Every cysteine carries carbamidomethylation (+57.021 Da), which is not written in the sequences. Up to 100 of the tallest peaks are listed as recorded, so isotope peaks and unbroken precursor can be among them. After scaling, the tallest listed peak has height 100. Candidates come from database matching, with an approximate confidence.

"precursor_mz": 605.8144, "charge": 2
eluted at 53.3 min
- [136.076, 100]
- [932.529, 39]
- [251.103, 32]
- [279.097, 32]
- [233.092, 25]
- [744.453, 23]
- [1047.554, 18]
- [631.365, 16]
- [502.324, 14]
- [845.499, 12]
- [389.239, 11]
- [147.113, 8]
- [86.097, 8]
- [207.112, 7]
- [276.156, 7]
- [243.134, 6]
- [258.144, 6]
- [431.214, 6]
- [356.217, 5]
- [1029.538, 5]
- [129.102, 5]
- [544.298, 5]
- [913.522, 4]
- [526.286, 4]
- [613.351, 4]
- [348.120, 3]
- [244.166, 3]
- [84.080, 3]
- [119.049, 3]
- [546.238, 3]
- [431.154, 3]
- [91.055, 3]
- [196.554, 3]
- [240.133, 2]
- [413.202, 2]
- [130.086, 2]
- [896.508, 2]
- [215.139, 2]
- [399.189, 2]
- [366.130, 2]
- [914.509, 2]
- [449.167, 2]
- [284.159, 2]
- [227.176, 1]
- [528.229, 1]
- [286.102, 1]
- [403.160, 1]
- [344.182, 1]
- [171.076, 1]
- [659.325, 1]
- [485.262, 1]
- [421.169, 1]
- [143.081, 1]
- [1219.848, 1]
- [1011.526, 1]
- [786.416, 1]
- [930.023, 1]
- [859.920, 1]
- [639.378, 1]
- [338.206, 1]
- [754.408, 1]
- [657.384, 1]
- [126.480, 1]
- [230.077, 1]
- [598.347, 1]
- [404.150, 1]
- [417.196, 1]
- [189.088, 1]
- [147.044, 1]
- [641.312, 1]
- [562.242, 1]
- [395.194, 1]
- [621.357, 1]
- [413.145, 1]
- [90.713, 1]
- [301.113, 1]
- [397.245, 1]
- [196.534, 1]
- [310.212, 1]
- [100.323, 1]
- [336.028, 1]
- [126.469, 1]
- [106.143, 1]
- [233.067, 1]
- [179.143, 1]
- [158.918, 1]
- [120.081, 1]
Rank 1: YDSTLELLEK
Reliability: firm, 99%
Also possible: none close
Elemental formula: C54H87N11O20; Precursor mass error: +1.1 ppm; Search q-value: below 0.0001; Species: Sordaria macrospora; Stretches of unproven order: none
Peak annotations:
  84.080 imm. K-NH3
  86.097 imm. L/I
  129.102 y1-H2O
  130.086 y1-NH3
  136.076 imm. Y
  147.113 y1
  171.076 ST-H2O internal
  189.088 ST internal
  215.139 TL internal
  227.176 LL internal
  243.134 LE internal
  251.103 a2
  258.144 y2-H2O
  276.156 y2
  279.097 b2
  338.206 LEL-H2O internal
  344.182 TLE internal
  348.120 b3-H2O
  356.217 LEL internal
  366.130 b3
  389.239 y3
  417.196 DSTL internal
  431.214 STLE internal
  449.167 b4-H2O
  485.262 ELLE internal
  502.324 y4
  613.351 y5-H2O
  631.365 y5
  744.453 y6
  845.499 y7
  914.509 y8-H2O
  932.529 y8
  1029.538 y9-H2O
  1047.554 y9

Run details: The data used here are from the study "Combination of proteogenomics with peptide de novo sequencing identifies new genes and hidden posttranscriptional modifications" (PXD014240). The sample analysed here came from Sordaria macrospora. Digestion was done with trypsin.